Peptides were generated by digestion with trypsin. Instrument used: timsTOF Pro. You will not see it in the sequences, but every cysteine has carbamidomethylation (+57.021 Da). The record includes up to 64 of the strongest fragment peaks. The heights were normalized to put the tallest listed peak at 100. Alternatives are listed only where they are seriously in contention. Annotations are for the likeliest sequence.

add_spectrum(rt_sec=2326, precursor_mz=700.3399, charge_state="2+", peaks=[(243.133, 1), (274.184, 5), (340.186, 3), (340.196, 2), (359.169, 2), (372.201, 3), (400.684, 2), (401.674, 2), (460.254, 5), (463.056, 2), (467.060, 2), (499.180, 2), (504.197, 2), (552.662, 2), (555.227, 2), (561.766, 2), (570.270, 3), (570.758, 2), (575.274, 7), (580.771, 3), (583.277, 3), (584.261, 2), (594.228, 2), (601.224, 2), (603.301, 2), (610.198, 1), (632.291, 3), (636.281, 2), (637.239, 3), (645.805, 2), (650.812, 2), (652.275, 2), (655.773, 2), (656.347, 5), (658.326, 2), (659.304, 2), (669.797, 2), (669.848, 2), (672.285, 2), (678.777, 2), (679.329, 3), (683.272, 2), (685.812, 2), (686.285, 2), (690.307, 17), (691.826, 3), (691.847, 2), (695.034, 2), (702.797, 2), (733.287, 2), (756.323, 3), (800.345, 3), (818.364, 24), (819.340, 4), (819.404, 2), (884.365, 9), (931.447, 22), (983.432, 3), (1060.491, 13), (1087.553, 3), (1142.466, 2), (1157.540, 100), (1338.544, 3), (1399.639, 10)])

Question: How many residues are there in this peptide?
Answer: It has 12 residues.

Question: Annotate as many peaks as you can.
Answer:
m/z 274.184: y2 +VR
m/z 460.254: y4 +AD
m/z 575.274: y5 +D
m/z 690.307: y6 +D
m/z 818.364: y7 +Q
m/z 931.447: y8 +L
m/z 1060.491: y9 +E
m/z 1157.540: y10 +P
m/z 243.133: b2 +IE
m/z 340.186: b3 +P
m/z 672.285: y6-H2O
m/z 800.345: y7-H2O
m/z 400.684: y7-H2O(2+)
m/z 570.270: y10-H2O(2+)
m/z 570.758: y10-NH3(2+)
m/z 691.826: precursor-NH3(2+)

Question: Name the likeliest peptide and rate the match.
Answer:
1) IEPELQDDADVR, probability 99%